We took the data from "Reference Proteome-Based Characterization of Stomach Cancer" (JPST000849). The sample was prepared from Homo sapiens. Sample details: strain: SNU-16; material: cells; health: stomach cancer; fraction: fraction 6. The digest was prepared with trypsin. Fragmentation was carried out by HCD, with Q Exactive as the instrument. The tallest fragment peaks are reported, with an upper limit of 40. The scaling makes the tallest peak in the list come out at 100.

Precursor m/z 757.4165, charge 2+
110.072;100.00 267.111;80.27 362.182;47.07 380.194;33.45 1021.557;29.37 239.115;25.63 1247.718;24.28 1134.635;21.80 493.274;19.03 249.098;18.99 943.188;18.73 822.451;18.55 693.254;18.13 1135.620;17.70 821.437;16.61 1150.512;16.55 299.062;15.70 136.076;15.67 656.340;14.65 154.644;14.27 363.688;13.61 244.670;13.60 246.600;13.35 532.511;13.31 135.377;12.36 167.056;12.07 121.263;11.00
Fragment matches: immonium H (110.072), a2 (239.115), b2-H2O (249.098), b2 (267.111), b3-H2O (362.182), b3 (380.194), b4 (493.274), y8 (821.437), y10 (1021.557), y11 (1134.635), y12 (1247.718)
Proposed peptide: HELLSLASSNHLGK[Label:13C(6)15N(2)] (0.85)
Share of listed intensity explained: 64% | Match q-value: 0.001 | Protein's organism: Homo sapiens | Measured neutral mass: 1512.818 Da